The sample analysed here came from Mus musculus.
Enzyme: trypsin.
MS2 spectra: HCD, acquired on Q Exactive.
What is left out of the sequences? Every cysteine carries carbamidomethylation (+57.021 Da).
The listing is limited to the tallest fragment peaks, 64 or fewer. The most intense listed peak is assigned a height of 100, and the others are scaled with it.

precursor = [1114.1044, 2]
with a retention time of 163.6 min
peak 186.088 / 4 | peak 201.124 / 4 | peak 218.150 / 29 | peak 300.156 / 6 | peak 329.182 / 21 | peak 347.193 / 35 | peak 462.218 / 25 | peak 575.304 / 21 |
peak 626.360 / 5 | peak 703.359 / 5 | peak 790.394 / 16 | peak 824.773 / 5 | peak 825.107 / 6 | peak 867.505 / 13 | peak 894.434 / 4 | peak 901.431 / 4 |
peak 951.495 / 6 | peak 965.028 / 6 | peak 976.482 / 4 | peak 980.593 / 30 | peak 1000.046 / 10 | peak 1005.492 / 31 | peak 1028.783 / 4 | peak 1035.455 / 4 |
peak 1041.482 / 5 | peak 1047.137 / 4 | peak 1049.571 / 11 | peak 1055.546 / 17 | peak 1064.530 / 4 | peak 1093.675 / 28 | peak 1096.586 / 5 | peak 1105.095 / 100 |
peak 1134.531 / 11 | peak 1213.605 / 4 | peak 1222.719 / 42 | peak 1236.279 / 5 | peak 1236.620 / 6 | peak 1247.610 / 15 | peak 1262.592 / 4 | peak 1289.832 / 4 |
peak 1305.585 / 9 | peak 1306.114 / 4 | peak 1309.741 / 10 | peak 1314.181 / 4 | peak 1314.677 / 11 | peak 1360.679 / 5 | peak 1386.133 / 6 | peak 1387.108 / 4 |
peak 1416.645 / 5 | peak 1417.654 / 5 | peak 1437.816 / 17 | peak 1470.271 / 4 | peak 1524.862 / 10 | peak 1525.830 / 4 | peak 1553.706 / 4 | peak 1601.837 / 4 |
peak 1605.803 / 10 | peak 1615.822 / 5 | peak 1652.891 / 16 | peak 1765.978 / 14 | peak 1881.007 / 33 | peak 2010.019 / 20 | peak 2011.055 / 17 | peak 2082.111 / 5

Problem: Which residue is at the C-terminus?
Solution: It is lysine (K).

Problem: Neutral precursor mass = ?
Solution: M = (m/z − 1.00728) × 2 = 2226.194 Da.

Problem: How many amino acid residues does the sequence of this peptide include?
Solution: 20 amino acid residues.

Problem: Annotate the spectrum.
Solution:
m/z 1105.095: prec-H2O^2+
m/z 1222.719: b11
m/z 347.193: y3
m/z 1881.007: b17
m/z 1005.492: y9
m/z 980.593: b9
m/z 218.150: y2
m/z 1093.675: b10
m/z 462.218: y4
m/z 575.304: y5
m/z 329.182: y3-H2O
m/z 2010.019: b18
m/z 1437.816: b13
m/z 790.394: y7
m/z 1652.891: b15
m/z 1247.610: y11
m/z 1765.978: b16
m/z 867.505: b8
m/z 1134.531: y10
m/z 1049.571: y19^2+
m/z 1309.741: b12
m/z 1524.862: b14
m/z 1000.046: y18^2+
m/z 300.156: b3
m/z 1360.679: y12
m/z 703.359: y6
m/z 626.360: b6
m/z 1601.837: y14
m/z 901.431: y8-NH3
m/z 201.124: a2

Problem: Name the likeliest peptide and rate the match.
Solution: EVAGLRQLLLESQSQLDEAK, 99%

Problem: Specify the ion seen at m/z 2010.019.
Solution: At m/z 2010.019 the ion is b18, which denotes the first 18 residues (EVAGLRQLLLESQSQLDE), charge 1+.

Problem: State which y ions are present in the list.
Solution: y2, y3, y4, y5, y6, y7, y9, y10, y11, y12, y14, y18 and y19.

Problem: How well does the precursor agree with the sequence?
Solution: The deviation from the calculated m/z of 1114.1001 is +3.9 ppm.

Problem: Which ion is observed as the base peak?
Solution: The ion at m/z 1105.095 is prec-H2O^2+, corresponding to the whole peptide after loss of water.